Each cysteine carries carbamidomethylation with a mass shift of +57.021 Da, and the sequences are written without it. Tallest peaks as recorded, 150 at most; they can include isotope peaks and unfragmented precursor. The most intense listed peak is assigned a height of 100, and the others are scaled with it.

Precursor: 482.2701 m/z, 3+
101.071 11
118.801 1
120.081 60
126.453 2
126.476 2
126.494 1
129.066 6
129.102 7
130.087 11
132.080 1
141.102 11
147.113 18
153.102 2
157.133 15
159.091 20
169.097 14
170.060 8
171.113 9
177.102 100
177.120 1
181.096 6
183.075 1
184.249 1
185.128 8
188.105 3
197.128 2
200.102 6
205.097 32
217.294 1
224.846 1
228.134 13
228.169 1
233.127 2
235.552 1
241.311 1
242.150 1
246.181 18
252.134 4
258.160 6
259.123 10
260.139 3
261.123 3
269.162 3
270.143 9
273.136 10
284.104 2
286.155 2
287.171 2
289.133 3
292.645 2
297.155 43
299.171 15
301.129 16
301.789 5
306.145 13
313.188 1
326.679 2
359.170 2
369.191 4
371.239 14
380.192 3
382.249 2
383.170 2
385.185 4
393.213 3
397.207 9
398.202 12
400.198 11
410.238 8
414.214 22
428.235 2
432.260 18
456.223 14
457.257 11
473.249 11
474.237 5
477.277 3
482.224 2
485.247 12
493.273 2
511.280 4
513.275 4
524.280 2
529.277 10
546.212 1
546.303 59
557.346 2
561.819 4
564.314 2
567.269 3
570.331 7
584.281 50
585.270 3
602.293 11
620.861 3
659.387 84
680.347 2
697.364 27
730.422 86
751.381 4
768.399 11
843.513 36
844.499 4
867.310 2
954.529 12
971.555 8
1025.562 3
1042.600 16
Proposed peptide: GFTPAQLAINWVK
Match probability: 99%
Lower-ranked matches: none
Elemental formula: C69H105N17O17; Theoretical neutral mass: 1443.7874 Da; Share of listed intensity explained: 84%; From protein: NADP-dependent oxidoreductase domain-containing protein (SMACR_00518, A0A8S9A5I5); Position in protein: 255-267; Protein's organism: Sordaria macrospora; Order taken from the database: G1-F2
Peak identities: {"147.113": "y1", "246.181": "y2", "432.260": "y3", "546.303": "y4", "659.387": "y5", "730.422": "y6", "843.513": "y7", "971.555": "y8", "1042.600": "y9", "570.331": "y10^2", "620.861": "y11^2", "205.097": "b2", "306.145": "b3", "474.237": "b5", "602.293": "b6", "129.102": "y1-H2O", "130.087": "y1-NH3", "228.169": "y2-H2O", "529.277": "y4-NH3", "954.529": "y8-NH3", "561.819": "y10-NH3^2", "385.185": "b4-H2O", "456.223": "b5-H2O", "584.281": "b6-H2O", "585.270": "b6-NH3", "697.364": "b7-H2O", "768.399": "b8-H2O", "177.102": "a2", "141.102": "internal-PA-CO", "157.133": "internal-LA-CO", "169.097": "internal-PA", "185.128": "internal-LA", "200.102": "internal-AQ", "228.134": "internal-IN", "242.150": "internal-QL", "252.134": "internal-TPA-H2O", "258.160": "internal-WV-CO", "270.143": "internal-TPA", "273.136": "internal-NW-CO", "286.155": "internal-WV", "297.155": "internal-PAQ", "299.171": "internal-AIN", "301.129": "internal-NW", "313.188": "internal-AQL", "398.202": "internal-TPAQ", "400.198": "internal-NWV", "410.238": "internal-PAQL", "414.214": "internal-INW", "485.247": "internal-AINW", "101.071": "Imm-Q", "120.081": "Imm-F", "159.091": "Imm-W"}

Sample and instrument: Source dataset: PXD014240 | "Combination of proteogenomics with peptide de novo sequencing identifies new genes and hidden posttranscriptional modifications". This sample is of Sordaria macrospora origin. Digestion protease: trypsin.